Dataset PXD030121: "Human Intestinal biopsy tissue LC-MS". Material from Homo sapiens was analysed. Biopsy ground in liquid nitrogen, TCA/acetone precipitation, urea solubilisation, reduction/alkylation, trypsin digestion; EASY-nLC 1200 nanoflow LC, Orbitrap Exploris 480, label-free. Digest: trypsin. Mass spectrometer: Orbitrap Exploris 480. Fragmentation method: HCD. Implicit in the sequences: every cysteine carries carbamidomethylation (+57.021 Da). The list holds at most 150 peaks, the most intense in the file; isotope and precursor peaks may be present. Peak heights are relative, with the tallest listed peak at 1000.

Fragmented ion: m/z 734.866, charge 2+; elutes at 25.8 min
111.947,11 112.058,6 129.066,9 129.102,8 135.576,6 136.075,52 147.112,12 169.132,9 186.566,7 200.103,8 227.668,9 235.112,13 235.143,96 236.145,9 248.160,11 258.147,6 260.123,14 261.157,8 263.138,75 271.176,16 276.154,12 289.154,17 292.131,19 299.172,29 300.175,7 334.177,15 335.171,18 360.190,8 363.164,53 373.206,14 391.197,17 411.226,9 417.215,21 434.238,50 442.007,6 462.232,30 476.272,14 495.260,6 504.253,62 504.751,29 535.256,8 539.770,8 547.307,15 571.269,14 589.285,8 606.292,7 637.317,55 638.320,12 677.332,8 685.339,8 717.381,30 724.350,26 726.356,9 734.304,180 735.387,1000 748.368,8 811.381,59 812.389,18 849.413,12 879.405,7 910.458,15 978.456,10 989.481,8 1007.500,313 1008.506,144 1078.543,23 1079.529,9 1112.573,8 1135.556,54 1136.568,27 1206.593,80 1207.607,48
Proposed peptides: {"VYAGAPVSSPEYTK": 0.99}
Molecular formula: C67H101N15O22
Calculated monoisotopic mass: 1467.7246 Da
Matched intensity: 47%
Backbone bonds with an ion: 12 of 13
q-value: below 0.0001
Protein: Ubiquitin-conjugating enzyme E2 K (UBE2K, P61086)
Protein positions: 151-164
Measured neutral mass: 1467.717 Da
Cleavage: one end was not made by the enzyme
Order not fixed by the main ion series: P10-E11
Explained peaks:
147.112,y1
248.160,y2
411.226,y3
637.317,y5
724.350,y6
811.381,y7
910.458,y8
1007.500,y9
504.253,y9++
1078.543,y10
539.770,y10++
1135.556,y11
1206.593,y12
685.339,y13++
263.138,b2
334.177,b3
391.197,b4
462.232,b5
129.102,y1-H2O
989.481,y9-H2O
495.260,y9-H2O++
235.143,a2
434.238,a5
726.356,precursor-NH3++
129.066,internal AG
200.103,internal AGA
292.131,internal YAG
363.164,internal YAGA
136.075,Y immonium
236.145,a2 13C
504.751,y9++ 13C
638.320,y5 13C
812.389,y7 13C
1008.506,y9 13C
1136.568,y11 13C